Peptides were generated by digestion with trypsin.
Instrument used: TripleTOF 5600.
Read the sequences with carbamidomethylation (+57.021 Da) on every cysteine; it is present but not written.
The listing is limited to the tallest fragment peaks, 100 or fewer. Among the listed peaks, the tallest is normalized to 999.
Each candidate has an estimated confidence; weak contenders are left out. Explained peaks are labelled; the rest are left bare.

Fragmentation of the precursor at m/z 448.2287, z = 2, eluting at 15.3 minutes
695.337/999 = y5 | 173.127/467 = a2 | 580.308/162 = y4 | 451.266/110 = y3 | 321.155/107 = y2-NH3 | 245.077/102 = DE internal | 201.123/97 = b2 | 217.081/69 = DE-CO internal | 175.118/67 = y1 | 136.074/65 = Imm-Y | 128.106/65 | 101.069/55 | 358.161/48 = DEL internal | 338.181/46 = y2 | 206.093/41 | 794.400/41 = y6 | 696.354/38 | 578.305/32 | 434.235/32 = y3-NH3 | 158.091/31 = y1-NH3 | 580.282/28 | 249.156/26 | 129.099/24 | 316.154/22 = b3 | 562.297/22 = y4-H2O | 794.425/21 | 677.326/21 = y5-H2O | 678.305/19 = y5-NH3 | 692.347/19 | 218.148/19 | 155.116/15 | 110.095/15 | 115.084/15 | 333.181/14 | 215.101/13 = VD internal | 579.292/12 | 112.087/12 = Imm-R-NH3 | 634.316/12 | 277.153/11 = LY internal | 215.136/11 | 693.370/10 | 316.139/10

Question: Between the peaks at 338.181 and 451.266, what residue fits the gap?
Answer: The gap is 113.085, which matches leucine or isoleucine (L/I), residue mass 113.084.

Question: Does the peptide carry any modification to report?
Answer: No.

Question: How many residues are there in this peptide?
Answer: 7 residues in total.

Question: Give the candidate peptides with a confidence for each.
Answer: TVDELYR
Conf.: 99%

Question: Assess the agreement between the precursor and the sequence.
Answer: Since the calculated m/z is 448.2296, the error works out to -2.1 ppm.